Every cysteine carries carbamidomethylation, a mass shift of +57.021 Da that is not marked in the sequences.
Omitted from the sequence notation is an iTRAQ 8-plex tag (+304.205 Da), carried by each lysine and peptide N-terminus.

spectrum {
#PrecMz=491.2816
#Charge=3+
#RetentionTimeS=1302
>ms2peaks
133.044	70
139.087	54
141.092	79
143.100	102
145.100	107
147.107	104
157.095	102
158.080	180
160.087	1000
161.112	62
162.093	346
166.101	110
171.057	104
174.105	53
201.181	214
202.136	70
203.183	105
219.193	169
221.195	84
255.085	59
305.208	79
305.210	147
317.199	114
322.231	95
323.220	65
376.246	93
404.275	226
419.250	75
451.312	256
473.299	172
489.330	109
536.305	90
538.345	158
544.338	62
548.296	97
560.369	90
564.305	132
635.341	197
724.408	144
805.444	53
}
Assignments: 305.210 (tag ion), 404.275 (b(1)), 419.250 (y(5) 2+), 451.312 (y(1)), 536.305 (a(2)), 538.345 (y(2)), 564.305 (b(2)), 635.341 (b(3)), 724.408 (y(4)), 805.444 (b(5))
Top candidate: VCALGESK (very strong, 99%)
PTMs: only the fixed ones; Molecular formula: C49[13C]14H110N16[15N]2O19S; Calculated monoisotopic mass: 1470.8326 Da; Precursor mass error: -6.5 ppm; Matched intensity: 26%; Observed mass: 1470.823 Da; Residues whose order the peaks leave open: none

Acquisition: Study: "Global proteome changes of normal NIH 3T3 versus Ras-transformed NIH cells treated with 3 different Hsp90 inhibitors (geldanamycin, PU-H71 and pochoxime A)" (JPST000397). The sample is from Mus musculus. The sample: material: cultured fibroblast cells; time: 24 h treatment; medium: DMEM with 10% fetal bovine serum; mixed in run: normal NIH-3T3 and Ras-transformed NIH-3T3 cells treated with vehicle (DMSO), geldanamycin, PU-H71 or pochoxime A. The sample was digested using trypsin. For these measurements the instrument was TripleTOF 5600.